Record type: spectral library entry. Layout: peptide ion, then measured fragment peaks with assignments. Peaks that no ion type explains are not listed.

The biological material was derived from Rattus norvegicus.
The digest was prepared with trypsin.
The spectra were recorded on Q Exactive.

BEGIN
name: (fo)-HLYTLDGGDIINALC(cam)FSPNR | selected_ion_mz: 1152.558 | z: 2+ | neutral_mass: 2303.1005
(120.080 7) [imm(F)]
(136.075 7) [imm(Y)]
(166.061 82) [b1+]
(175.119 11) [y1+]
(251.152 28) [a2+]
(279.145 100) [b2+]
(386.216 17) [y3+]
(414.217 10) [a3+]
(442.208 33) [b3+]
(473.244 17) [y4+]
(525.244 53) [b4-H2O+]
(543.259 22) [b4+]
(620.317 13) [y5+]
(638.330 12) [b5-H2O+]
(771.372 14) [b6+]
(780.352 15) [y6+]
(828.395 8) [b7+]
(893.425 9) [y7+]
(964.459 9) [y8+]
(1000.423 11) [b9+]
(1078.517 18) [y9+]
(1304.670 16) [y11+]
(1533.764 33) [y14+]
(1648.752 25) [y15+]
(1761.840 14) [y16+]
(1862.885 16) [y17+]
(2025.964 10) [y18+]
END
Probability correct: 0.90

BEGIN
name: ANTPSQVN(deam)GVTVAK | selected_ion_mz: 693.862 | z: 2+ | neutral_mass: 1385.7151
(129.102 98) [y1-H2O+]
(130.086 23) [y1-NH3+]
(147.112 48) [y1+]
(169.061 23) [b2-NH3+]
(186.087 94) [b2+]
(201.124 20) [y2-NH3+]
(218.150 45) [y2+]
(287.134 33) [b3+]
(295.138 29) [internal NTP-H2O]
(313.148 33) [internal NTP]
(400.183 49) [internal NTPS]
(418.266 27) [y4+]
(550.801 28) [y11++]
(574.354 40) [y6+]
(689.373 100) [y7+]
(788.455 59) [y8+]
(1003.523 41) [y10+]
(1100.581 75) [y11+]
END
Probability correct: 0.99

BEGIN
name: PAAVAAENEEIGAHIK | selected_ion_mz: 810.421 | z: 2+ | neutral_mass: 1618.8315
(129.103 4) [y1-H2O+]
(141.103 17) [a2+]
(147.113 4) [y1+]
(169.098 46) [b2+]
(223.155 4) [internal HI-CO]
(240.134 100) [b3+]
(242.149 8) [internal AAV]
(251.150 7) [internal HI]
(260.199 4) [y2+]
(311.210 35) [a4+]
(339.200 29) [b4+]
(379.207 4) [internal IGAH]
(397.254 14) [y3+]
(410.242 16) [b5+]
(481.272 7) [b6+]
(525.321 15) [y5+]
(638.401 10) [y6+]
(767.437 7) [y7+]
(896.489 6) [y8+]
(1010.527 13) [y9+]
(1121.559 5) [y10-H2O+]
(1139.555 17) [y10+]
(1210.594 26) [y11+]
(1281.626 34) [y12+]
(1380.699 9) [y13+]
(1451.763 7) [y14+]
END
Probability correct: 0.99